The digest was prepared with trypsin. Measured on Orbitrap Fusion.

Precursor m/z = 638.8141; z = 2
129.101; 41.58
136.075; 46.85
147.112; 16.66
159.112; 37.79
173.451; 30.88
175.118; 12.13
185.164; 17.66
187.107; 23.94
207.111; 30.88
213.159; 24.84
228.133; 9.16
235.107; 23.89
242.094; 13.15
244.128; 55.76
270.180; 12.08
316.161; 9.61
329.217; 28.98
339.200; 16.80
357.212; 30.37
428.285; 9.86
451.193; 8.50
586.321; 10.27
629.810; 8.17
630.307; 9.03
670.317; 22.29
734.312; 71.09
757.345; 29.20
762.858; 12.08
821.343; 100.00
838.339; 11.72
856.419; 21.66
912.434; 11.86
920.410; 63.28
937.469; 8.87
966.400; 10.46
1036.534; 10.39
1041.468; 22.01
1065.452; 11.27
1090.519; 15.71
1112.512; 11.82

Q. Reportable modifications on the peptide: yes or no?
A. Yes. To report: oxidation on M10.

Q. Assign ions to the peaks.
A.
y1: 175.12
y3: 451.19
y6: 734.31
y7: 821.34
y8: 920.41
y10: 1090.52
b2: 187.11
b3: 244.13
b4: 357.21
y6-CH4SO: 670.32
y7-CH4SO: 757.35
b4-H2O: 339.20
a2: 159.11
a4: 329.22
prec-H2O^2+: 629.81
int LV-CO: 185.16
int LV: 213.16
int VGL: 270.18
prec-H2O^2+ M+1: 630.31

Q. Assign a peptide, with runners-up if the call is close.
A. SVGLVSPADM(ox)ER
Confidence in the match: 99%